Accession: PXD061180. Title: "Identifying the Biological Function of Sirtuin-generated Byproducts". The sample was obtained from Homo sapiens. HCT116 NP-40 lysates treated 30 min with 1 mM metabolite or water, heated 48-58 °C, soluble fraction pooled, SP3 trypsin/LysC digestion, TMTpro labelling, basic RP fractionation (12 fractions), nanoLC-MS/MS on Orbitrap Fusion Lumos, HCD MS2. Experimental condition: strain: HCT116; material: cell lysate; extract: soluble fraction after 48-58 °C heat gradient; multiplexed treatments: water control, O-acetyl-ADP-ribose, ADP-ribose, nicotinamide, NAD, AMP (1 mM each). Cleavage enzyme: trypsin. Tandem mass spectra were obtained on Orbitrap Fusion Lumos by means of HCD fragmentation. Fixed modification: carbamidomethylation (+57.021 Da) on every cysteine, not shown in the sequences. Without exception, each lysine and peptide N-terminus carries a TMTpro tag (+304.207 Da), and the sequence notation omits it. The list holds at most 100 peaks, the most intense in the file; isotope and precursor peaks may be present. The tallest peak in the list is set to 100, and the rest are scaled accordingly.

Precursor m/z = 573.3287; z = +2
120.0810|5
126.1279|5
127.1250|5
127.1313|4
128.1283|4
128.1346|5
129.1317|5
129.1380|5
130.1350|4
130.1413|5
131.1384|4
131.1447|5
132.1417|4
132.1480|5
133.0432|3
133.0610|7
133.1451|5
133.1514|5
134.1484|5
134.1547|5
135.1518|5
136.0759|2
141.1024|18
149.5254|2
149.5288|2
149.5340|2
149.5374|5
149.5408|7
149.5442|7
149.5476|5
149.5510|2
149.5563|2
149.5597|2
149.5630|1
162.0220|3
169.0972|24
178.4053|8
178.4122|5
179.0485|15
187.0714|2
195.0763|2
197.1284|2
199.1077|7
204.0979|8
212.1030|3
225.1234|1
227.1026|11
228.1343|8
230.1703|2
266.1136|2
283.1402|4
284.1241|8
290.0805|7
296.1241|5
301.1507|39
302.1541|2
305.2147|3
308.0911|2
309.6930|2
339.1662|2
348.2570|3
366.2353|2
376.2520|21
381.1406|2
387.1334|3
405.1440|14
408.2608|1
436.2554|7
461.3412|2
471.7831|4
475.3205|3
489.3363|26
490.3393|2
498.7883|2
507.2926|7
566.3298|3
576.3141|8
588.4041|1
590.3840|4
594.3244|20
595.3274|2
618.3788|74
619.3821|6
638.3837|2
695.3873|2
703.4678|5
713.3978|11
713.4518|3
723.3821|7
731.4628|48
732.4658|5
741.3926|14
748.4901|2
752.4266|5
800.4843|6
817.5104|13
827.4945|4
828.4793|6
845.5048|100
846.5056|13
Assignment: AIELNPAN, 99%
Chemical formula: C44[13C]7H85N11[15N]2O16; Intensity explained: 68%; Protein: Small glutamine-rich tetratricopeptide repeat-containing protein alpha (SGTA, O43765); Residues: 117-124; Taxon: Homo sapiens; Order not shown by the fragments: A7-N8
Assignments:
mz,ion
845.5048,b5
618.3788,b3
731.4628,b4
301.1507,y3
489.3363,b2
169.0972,int(PA)
376.2520,b1
141.1024,int(PA-CO)
846.5056,b5 isotope
817.5104,a5
204.0979,y2
284.1241,y3-NH3
228.1343,int(LN)
619.3821,b3 isotope
828.4793,b5-NH3
134.1484,reporter
129.1317,reporter
131.1447,reporter
134.1547,reporter
130.1413,reporter
132.1480,reporter
127.1250,reporter
732.4658,b4 isotope
703.4678,a4
133.1514,reporter
133.1451,reporter
126.1279,reporter
129.1380,reporter
128.1346,reporter
135.1518,reporter
590.3840,a3
131.1384,reporter
128.1283,reporter
130.1350,reporter
132.1417,reporter
127.1313,reporter
283.1402,y3-H2O
827.4945,b5-H2O
212.1030,int(NP)
348.2570,a1
305.2147,cleaved tag
713.4518,b4-H2O
461.3412,a2
490.3393,b2 isotope
187.0714,y2-NH3
302.1541,y3 isotope